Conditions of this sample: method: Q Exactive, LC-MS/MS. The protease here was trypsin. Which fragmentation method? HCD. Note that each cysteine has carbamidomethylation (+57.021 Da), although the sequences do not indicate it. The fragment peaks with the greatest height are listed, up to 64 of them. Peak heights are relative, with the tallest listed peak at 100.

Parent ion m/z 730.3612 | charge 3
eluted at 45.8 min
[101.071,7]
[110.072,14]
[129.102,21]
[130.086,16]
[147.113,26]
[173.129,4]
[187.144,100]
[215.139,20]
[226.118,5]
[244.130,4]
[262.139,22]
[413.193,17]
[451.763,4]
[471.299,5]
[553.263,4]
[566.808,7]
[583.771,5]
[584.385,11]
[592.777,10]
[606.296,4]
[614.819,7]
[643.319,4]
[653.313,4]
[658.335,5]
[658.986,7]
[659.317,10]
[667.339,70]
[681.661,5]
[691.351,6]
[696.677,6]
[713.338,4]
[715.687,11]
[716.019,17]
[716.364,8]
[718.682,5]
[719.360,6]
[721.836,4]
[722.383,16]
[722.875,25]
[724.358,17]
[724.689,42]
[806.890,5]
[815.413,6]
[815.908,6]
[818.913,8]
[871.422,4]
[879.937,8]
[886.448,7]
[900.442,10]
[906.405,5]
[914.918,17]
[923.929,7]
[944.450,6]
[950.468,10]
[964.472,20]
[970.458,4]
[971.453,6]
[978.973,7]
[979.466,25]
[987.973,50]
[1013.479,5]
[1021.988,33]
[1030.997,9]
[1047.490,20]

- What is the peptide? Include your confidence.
  TLSEETRQHQARAQYQDK
Estimated confidence: 0.99

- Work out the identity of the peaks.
    101.071 immonium Q
  110.072 immonium H
  129.102 y1-18
  130.086 y1-17
  147.113 y1
  187.144 a2
  215.139 b2
  244.130 y2-18
  262.139 y2
  553.263 y4
  658.986 y16^3
  659.317 y16^3+i
  696.677 y17^3
  719.360 b12^2
  724.358 precursor-18^3
  724.689 precursor-17^3
  815.413 y13^2
  815.908 y13^2+i
  818.913 b14^2
  871.422 y14-17^2
  879.937 y14^2
  900.442 b15^2
  944.450 y15^2
  964.472 b16^2
  978.973 y16-18^2
  979.466 y16-17^2
  987.973 y16^2
  1013.479 b17-17^2
  1021.988 b17^2